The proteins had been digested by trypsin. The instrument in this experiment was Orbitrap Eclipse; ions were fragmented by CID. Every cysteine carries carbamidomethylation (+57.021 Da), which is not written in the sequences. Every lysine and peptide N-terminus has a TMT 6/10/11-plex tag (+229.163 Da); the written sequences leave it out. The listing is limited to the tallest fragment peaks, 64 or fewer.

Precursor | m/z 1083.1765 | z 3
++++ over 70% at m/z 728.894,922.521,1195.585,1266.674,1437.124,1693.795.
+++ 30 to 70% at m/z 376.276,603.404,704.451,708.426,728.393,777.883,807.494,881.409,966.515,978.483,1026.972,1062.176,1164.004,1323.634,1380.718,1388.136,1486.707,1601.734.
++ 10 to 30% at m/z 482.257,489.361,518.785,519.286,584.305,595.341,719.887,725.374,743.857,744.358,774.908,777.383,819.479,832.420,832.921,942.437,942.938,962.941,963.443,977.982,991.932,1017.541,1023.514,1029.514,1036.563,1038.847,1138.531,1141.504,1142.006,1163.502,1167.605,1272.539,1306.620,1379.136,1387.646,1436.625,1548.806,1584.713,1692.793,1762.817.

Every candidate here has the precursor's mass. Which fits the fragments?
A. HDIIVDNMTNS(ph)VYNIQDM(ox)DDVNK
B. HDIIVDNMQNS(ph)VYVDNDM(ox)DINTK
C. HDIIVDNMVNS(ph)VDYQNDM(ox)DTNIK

C (HDIIVDNMVNS(ph)VDYQNDM(ox)DTNIK).

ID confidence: 99%
Peak assignments: 376.276 -> y1+, 489.361 -> y2+, 603.404 -> y3+, 704.451 -> y4+, 819.479 -> y5+, 966.515 -> y6+, 1195.585 -> y8+, 1323.634 -> y9+, 1486.707 -> y10+, 743.857 -> y10++, 1601.734 -> y11+, 1163.502 -> y17++, 482.257 -> b2+, 595.341 -> b3+, 708.426 -> b4+, 807.494 -> b5+, 922.521 -> b6+, 1036.563 -> b7+, 518.785 -> b7++, 1167.605 -> b8+, 584.305 -> b8++, 1266.674 -> b9+, 1380.718 -> b10+, 881.409 -> b13++, 962.941 -> b14++, 1026.972 -> b15++, 1141.504 -> b17++, 1272.539 -> b19++, 1436.625 -> b22++, 1017.541 -> y7-CH4SO+, 1306.620 -> y9-NH3+, 1584.713 -> y11-NH3+, 942.437 -> y14-H3PO4++, 725.374 -> b11-H3PO4++, 1548.806 -> b12-H3PO4+, 774.908 -> b12-H3PO4++, 832.420 -> b13-H3PO4++, 977.982 -> b15-H3PO4++, 1387.646 -> b22-H3PO4++, 519.286 -> b7++ 13C, 744.358 -> y10++ 13C, 832.921 -> b13-H3PO4++ 13C, 942.938 -> y14-H3PO4++ 13C, 963.443 -> b14++ 13C, 978.483 -> b15-H3PO4++ 13C, 1142.006 -> b17++ 13C, 1164.004 -> y17++ 13C, 1388.136 -> b22-H3PO4++ 13C, 1437.124 -> b22++ 13C